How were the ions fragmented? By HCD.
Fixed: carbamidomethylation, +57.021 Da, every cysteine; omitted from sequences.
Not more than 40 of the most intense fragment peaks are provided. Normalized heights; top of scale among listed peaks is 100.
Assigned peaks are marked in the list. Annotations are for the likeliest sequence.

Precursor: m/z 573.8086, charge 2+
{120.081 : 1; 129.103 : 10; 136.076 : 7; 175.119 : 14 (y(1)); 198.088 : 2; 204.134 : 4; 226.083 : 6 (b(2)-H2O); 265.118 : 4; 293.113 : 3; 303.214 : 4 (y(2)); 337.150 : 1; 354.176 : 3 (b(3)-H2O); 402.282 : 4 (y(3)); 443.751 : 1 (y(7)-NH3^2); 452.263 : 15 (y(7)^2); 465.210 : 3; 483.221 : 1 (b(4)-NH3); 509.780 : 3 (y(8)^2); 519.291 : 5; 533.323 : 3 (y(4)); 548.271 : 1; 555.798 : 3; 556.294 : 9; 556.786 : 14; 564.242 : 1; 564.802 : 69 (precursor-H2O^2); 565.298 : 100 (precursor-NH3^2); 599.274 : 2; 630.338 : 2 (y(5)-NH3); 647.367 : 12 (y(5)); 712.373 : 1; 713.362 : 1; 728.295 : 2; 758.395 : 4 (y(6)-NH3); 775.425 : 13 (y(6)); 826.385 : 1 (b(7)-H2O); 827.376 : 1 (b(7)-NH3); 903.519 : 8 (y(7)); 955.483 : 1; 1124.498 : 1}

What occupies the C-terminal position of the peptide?
R, that is, arginine.

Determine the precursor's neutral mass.
By the relation M = (m/z − 1.00728) × 2, M is 1145.603 Da.

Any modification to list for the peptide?
None to report.

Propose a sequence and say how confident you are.
  QDKQNMVKR, secure

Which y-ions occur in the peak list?
y1, y2, y3, y4, y5, y6, y7 and y8.

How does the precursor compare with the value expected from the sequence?
Calc. m/z 573.8060, error +4.5 ppm.

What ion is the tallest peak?
Ion precursor-NH3^2 is the peak at m/z 565.298: the whole peptide after loss of ammonia.